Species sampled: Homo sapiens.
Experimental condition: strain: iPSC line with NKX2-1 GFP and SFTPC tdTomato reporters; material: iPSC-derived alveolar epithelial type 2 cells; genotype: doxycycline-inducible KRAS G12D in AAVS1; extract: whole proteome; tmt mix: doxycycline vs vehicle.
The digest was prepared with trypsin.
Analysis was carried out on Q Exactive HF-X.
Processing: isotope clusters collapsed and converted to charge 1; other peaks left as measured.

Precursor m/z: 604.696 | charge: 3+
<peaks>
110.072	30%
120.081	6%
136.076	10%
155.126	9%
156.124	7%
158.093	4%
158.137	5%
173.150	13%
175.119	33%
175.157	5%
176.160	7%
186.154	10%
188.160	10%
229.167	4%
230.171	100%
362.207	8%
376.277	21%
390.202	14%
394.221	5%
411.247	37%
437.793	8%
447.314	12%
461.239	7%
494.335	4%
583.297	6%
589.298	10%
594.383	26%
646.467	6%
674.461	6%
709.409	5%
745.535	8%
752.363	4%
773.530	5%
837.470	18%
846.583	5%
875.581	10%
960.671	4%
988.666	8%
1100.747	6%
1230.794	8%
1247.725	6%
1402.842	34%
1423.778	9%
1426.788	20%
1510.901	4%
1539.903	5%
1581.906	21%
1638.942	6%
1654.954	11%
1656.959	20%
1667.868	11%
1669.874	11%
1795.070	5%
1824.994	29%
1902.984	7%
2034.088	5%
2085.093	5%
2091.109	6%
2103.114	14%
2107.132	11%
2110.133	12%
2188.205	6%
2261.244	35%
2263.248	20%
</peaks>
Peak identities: y1 175.119, y3 411.247, y5 583.297, b2 674.461, b3 773.530, b4^2 437.793, b5^2 494.335, b6 1100.747, y1-NH3 158.093, y3-NH3 394.221, a2 646.467, a3 745.535, imm H 110.072, tag ion 230.171
Likeliest peptide: (tmt)-SK(tmt)VTLLEGDHVR
Estimated confidence: confident, 99%
Modified residues: a TMT 6/10/11-plex tag on the N-terminus and a TMT 6/10/11-plex tag on K2
Molecular formula: C74[13C]8H140N20[15N]2O23
Theoretical neutral mass: 1811.0671 Da
Explained intensity: 32%
Bonds covered: 8 of 11
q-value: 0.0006
Protein match: Cold shock domain-containing protein E1 (CSDE1, O75534)
Protein positions: 306-317
Taxon: Homo sapiens